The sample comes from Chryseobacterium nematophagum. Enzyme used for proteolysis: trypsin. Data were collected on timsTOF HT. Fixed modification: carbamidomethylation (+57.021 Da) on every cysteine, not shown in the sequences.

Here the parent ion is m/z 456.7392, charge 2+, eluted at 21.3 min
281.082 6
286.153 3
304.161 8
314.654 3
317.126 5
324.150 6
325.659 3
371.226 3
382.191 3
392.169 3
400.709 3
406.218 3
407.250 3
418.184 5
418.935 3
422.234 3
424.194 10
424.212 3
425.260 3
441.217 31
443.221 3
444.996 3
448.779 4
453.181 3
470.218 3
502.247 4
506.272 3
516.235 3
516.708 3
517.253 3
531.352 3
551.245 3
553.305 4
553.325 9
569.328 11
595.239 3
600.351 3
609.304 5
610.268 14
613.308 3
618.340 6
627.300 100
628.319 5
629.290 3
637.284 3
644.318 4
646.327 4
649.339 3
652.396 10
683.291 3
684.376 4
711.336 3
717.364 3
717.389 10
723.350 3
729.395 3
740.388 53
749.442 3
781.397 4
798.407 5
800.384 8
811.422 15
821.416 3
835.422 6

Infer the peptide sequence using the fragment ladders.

For precursor m/z 456.7392 and charge 2+: neutral mass 911.464 Da.

Here is the y series, read from the C-terminus and starting from water plus a proton (19.018):
y2 304.161: +285.143 = a mass that would fit E + R, or V + W
y3 441.217: +137.056 = H
y4 627.300: +186.083 = W
y5 740.388: +113.088 = L/I
y6 811.422: +71.034 = A
Final y -> MH+: 101.05 = T

From these steps alone: TALWH<gap 285.143>. I and L are not distinguished.

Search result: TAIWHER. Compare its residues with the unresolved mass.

The gap of 285.143 is ER, calculated 285.144.
Total: 911.461 Da calculated, 911.464 Da from the precursor.

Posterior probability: 99%
Ion assignments: [(304.161, "y2"), (441.217, "y3"), (627.300, "y4"), (740.388, "y5"), (811.422, "y6"), (406.218, "y6^2"), (609.304, "b5"), (286.153, "y2-18"), (424.194, "y3-17"), (610.268, "y4-17"), (723.350, "y5-17")]